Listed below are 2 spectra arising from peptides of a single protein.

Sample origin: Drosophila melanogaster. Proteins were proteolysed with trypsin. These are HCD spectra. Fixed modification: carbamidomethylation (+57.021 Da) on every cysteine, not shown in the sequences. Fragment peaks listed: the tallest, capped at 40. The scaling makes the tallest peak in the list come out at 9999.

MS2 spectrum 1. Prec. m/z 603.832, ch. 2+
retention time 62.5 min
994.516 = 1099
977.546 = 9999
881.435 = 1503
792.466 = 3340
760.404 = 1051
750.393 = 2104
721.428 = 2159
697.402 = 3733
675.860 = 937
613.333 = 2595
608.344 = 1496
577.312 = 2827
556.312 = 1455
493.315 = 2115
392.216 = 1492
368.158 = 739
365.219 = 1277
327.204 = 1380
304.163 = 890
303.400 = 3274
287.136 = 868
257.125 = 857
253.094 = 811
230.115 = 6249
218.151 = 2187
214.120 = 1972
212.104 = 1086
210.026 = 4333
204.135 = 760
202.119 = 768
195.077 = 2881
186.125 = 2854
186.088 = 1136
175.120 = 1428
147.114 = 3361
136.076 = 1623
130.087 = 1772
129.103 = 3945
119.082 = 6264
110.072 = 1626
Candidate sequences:
* TQGQALDKFAK 99%
Fragment assignments:
994.516 = 1099 unknown
977.546 = 9999 y9
881.435 = 1503 unknown
792.466 = 3340 y7
760.404 = 1051 unknown
750.393 = 2104 unknown
721.428 = 2159 y6
697.402 = 3733 unknown
675.860 = 937 unknown
613.333 = 2595 unknown
608.344 = 1496 y5
577.312 = 2827 unknown
556.312 = 1455 unknown
493.315 = 2115 y4
392.216 = 1492 unknown
368.158 = 739 unknown
365.219 = 1277 y3
327.204 = 1380 unknown
304.163 = 890 unknown
303.400 = 3274 unknown
287.136 = 868 b3
257.125 = 857 internal GQA
253.094 = 811 unknown
230.115 = 6249 b2
218.151 = 2187 y2
214.120 = 1972 unknown
212.104 = 1086 b2-H2O
210.026 = 4333 unknown
204.135 = 760 unknown
202.119 = 768 a2
195.077 = 2881 unknown
186.125 = 2854 unknown
186.088 = 1136 unknown
175.120 = 1428 unknown
147.114 = 3361 y1
136.076 = 1623 unknown
130.087 = 1772 y1-NH3
129.103 = 3945 y1-H2O
119.082 = 6264 unknown
110.072 = 1626 unknown

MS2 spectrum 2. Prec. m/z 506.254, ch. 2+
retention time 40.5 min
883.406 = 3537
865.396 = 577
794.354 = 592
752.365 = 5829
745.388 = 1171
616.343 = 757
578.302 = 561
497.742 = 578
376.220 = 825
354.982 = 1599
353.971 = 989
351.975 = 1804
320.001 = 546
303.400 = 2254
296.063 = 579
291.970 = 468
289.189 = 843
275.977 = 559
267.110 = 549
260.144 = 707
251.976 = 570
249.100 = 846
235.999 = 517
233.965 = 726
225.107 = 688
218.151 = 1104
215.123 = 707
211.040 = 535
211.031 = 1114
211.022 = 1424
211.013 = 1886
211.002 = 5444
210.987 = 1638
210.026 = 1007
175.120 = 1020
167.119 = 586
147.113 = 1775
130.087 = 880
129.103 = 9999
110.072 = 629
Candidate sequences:
* KMSSAMSAAK 99%
Fragment assignments:
883.406 = 3537 y9
865.396 = 577 b9
794.354 = 592 b8
752.365 = 5829 y8
745.388 = 1171 unknown
616.343 = 757 unknown
578.302 = 561 y6
497.742 = 578 precursor-NH3++
376.220 = 825 y4
354.982 = 1599 unknown
353.971 = 989 unknown
351.975 = 1804 unknown
320.001 = 546 unknown
303.400 = 2254 unknown
296.063 = 579 unknown
291.970 = 468 unknown
289.189 = 843 y3
275.977 = 559 unknown
267.110 = 549 unknown
260.144 = 707 b2
251.976 = 570 unknown
249.100 = 846 unknown
235.999 = 517 unknown
233.965 = 726 unknown
225.107 = 688 unknown
218.151 = 1104 y2
215.123 = 707 unknown
211.040 = 535 unknown
211.031 = 1114 unknown
211.022 = 1424 unknown
211.013 = 1886 unknown
211.002 = 5444 unknown
210.987 = 1638 unknown
210.026 = 1007 unknown
175.120 = 1020 unknown
167.119 = 586 unknown
147.113 = 1775 y1
130.087 = 880 y1-NH3
129.103 = 9999 y1-H2O
110.072 = 629 unknown

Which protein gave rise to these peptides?
Malate dehydrogenase (Mdh1, Q8MQS7).

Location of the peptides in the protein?
TQGQALDKFAK (111-121), KMSSAMSAAK (239-248).

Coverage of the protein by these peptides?
6%, that is 21 of 337 residues.